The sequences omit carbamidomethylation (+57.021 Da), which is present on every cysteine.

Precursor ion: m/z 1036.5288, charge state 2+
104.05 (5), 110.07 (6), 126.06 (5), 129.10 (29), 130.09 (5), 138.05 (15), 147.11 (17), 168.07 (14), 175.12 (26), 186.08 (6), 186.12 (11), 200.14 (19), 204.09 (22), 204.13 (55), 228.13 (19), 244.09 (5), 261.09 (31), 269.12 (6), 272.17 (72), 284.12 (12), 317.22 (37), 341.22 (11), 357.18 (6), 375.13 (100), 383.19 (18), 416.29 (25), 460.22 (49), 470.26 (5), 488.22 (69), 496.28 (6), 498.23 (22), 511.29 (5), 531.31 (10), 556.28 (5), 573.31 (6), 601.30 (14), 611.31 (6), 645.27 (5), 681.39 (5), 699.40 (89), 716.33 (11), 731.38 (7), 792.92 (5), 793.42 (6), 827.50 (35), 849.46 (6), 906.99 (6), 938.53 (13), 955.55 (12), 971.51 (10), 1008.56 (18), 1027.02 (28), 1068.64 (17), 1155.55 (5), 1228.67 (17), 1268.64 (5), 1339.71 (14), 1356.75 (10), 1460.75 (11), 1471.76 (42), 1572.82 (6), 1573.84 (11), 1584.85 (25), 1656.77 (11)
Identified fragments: 104.05 = imm(M), 129.10 = y1-H2O, 130.09 = y1-NH3, 147.11 = y1, 186.12 = y2-H2O, 200.14 = int(NI-CO), 204.13 = y2, 228.13 = int(NI), 244.09 = int(EN), 261.09 = b2, 284.12 = int(PAD), 317.22 = y3, 341.22 = int(NII), 357.18 = int(ENI), 375.13 = b3, 383.19 = int(PADV), 416.29 = y4, 460.22 = a4, 470.26 = int(ENII), 488.22 = b4, 496.28 = int(PADVI), 531.31 = y5, 573.31 = a5, 601.30 = b5, 681.39 = y7-H2O, 699.40 = y7, 716.33 = b6, 792.92 = y14++, 793.42 = y14++ 13C, 827.50 = y8, 849.46 = y15++, 938.53 = y9-NH3, 955.55 = y9, 1068.64 = y10, 1228.67 = y11, 1339.71 = y12-NH3, 1471.76 = y13, 1584.85 = y14, 1656.77 = b14
Sequences that fit: {"MENIIDQCLQKPADVIGK": "99%"}
PTMs: only the fixed ones; Error: -0.6 ppm; Share of listed intensity explained: 72%; Protein match: Anaphase-promoting complex subunit 4 (ANAPC4, Q9UJX5); Taxon: Homo sapiens; Stretches of unproven order: M1-E2, P12-A13

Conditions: This sample is of Homo sapiens origin. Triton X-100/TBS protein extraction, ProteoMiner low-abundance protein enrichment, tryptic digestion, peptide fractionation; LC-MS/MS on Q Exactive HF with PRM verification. The sample: material: kidney tissue; method: LC-MS/MS, Q Exactive HF. Digestion: trypsin. Ions fragmented via HCD.